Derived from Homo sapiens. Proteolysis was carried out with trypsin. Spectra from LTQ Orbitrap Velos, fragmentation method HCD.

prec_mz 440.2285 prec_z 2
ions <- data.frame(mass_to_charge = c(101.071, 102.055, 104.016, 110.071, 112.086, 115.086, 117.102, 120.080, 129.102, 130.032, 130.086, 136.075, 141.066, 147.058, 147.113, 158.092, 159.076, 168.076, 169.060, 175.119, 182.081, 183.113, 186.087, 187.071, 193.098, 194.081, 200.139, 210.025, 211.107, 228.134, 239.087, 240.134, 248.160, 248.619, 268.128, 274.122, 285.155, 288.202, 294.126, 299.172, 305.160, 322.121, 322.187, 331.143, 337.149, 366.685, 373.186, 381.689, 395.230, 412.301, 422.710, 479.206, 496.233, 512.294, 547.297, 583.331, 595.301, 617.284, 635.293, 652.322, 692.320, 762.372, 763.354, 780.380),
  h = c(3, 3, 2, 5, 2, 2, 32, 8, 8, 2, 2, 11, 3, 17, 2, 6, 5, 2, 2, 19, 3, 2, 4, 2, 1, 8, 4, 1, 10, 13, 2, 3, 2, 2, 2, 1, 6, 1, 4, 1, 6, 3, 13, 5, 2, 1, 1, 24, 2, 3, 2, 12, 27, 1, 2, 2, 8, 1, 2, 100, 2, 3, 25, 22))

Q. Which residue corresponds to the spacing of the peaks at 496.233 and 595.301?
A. That is a gap of 99.068, so it matches valine (V) (residue mass 99.068).

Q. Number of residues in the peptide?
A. The peptide is 7 residues long.

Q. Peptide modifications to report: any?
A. Yes, the following: propionamide on C5.

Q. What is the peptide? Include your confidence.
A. VQGVC(+71.04)FR
Conf.: highly likely
Alternatives: n/a

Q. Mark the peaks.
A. 101.07 is imm. Q, 112.09 is imm. R-NH3, 120.08 is imm. F, 158.09 is y1-NH3, 175.12 is y1, 186.09 is int QG, 200.14 is a2, 211.11 is b2-NH3, 228.13 is b2, 268.13 is b3-NH3, 274.12 is int VC(+71.04), 285.16 is b3, 294.13 is int C(+71.04)F-CO, 305.16 is y2-NH3, 322.12 is int C(+71.04)F, 322.19 is y2, 331.14 is int GVC(+71.04), 479.21 is y3-NH3, 496.23 is y3, 595.30 is y4, 635.29 is y5-NH3, 652.32 is y5, 763.35 is y6-NH3, 780.38 is y6

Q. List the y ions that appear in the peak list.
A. y1, y2, y3, y4, y5 and y6.